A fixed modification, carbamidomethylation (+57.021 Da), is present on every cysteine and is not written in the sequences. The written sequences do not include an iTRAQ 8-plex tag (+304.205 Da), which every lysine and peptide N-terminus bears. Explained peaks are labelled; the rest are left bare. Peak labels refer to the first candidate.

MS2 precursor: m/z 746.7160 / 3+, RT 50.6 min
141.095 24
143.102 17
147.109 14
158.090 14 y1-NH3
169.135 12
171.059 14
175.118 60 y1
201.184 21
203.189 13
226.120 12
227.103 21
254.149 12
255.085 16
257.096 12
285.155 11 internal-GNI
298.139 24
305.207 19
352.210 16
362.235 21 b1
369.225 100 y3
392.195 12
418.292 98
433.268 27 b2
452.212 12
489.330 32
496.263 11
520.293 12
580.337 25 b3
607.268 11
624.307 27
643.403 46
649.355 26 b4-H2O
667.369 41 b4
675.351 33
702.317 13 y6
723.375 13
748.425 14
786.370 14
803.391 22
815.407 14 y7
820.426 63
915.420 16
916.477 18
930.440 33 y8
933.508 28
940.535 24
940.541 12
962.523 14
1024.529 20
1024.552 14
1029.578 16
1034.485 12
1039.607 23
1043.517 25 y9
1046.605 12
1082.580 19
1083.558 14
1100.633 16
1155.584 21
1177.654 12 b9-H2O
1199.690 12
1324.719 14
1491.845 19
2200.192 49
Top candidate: GAFSPFGNIIDLSMDPPR [confident]
Chemical formula: C94[13C]7H156N25[15N]O29S; Intensity explained: 29%; Cleavages seen: 10 of 17; Protein: Negative elongation factor E (Nelfe, P19426); Neutral mass: 2237.126 Da

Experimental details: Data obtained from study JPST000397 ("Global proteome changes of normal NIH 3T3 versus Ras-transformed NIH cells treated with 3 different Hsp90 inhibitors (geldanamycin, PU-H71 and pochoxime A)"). The sample analysed here came from Mus musculus. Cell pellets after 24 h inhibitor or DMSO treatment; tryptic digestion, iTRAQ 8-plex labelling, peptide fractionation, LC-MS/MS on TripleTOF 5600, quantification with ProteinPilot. Recorded for this sample: material: cultured fibroblast cells; time: 24 h treatment; medium: DMEM with 10% fetal bovine serum; mixed in run: normal NIH-3T3 and Ras-transformed NIH-3T3 cells treated with vehicle (DMSO), geldanamycin, PU-H71 or pochoxime A. Proteins were proteolysed with trypsin. The peptides were measured on TripleTOF 5600.